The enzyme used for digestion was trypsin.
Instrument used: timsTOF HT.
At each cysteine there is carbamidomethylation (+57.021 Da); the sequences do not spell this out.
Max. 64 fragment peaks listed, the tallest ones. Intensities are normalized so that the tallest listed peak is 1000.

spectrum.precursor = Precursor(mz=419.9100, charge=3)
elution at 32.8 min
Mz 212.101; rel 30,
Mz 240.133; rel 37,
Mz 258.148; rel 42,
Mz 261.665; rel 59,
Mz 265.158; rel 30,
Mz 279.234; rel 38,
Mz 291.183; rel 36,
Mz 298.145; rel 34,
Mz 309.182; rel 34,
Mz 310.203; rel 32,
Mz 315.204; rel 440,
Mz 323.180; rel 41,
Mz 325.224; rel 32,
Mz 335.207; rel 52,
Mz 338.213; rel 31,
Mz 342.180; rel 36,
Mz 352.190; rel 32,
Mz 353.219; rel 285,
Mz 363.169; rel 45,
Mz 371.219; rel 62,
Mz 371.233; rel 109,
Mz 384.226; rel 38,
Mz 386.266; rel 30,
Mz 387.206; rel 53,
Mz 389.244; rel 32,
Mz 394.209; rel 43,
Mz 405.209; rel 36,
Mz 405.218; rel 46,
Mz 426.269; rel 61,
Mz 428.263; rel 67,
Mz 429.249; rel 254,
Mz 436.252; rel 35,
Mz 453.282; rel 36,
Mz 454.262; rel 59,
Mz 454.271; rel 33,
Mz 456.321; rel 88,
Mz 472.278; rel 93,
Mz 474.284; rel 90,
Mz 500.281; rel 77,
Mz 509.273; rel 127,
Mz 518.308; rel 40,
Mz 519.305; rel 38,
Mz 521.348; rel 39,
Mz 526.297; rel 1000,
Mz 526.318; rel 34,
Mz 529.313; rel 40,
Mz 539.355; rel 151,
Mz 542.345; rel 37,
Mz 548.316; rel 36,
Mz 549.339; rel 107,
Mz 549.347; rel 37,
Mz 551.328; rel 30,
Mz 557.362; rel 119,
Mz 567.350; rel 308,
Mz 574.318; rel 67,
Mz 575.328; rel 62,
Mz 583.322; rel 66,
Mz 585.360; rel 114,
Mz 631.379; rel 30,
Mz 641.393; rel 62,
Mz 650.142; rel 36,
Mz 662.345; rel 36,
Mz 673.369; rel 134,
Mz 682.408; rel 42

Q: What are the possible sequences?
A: EKLTIFPNPAK
Probability correct: 99%

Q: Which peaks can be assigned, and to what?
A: b(2)-H2O = 240.133; b(2) = 258.148; y(3) = 315.204; b(3)-H2O = 353.219; b(3) = 371.233; y(4) = 429.249; b(4)-H2O = 454.262; int KLTI = 456.321; b(4) = 472.278; y(5)-NH3 = 509.273; y(5) = 526.297; b(5)-H2O = 567.350; b(5) = 585.360; y(6) = 673.369

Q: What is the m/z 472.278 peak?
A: m/z 472.278 is assigned as b(4), that is, the first 4 residues (EKLT), charge 1+.

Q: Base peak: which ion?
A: Ion: y(5). m/z: 526.297. Corresponds to the last 5 residues (PNPAK), charge 1+.

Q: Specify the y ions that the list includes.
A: y3, y4, y5 and y6.

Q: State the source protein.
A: T9SS C-terminal target domain-containing protein (D1632_09290, A0A3M7LDS2), residues 464 to 474 (other genes whose proteins hold it: 1).